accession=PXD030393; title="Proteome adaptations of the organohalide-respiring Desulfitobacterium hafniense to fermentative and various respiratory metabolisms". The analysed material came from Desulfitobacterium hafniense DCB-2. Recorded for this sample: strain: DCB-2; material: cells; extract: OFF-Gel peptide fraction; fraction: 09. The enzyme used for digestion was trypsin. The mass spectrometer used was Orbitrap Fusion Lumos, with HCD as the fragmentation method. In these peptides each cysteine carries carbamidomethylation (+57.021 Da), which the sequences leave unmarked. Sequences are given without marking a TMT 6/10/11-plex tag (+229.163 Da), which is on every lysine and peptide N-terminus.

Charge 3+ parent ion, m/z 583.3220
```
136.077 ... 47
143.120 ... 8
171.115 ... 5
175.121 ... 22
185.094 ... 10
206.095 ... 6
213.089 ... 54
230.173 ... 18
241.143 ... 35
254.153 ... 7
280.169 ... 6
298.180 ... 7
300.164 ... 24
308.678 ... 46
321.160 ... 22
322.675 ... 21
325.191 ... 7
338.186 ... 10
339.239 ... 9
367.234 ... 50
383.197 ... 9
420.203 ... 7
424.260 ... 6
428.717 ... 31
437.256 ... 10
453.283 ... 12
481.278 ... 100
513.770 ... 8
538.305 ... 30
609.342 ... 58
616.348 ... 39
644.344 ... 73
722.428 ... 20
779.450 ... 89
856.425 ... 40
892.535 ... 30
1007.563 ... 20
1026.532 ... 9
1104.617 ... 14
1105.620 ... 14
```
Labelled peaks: immonium Y (136.077); int(IG-28) (143.120); int(IG) (171.115); y(1) (175.121); int(PD-28) (185.094); int(PD) (213.089); whole tag (230.173); b(2)(2+) (241.143); y(2)-17 (321.160); b(3)(2+) (322.675); y(2) (338.186); a(1) (339.239); b(1) (367.234); int(PDIG) (383.197); b(5)-17(2+) (420.203); b(5)(2+) (428.717); y(3) (437.256); a(2) (453.283); b(2) (481.278); b(7)(2+) (513.770); y(4) (538.305); y(5) (609.342); a(3) (616.348); b(3) (644.344); y(6) (722.428); y(7) (779.450); b(5) (856.425); y(8) (892.535); y(9) (1007.563); b(7) (1026.532); y(10) (1104.617); y(10) M+1 (1105.620)
Likeliest peptide: HNYPDIGLATVYR, probability 99%
Matched intensity: 90%
Protein: Ferric uptake regulator, Fur family (Dhaf_2982, B8FYT2)
Position in protein: 56-68
Protein's organism: Desulfitobacterium hafniense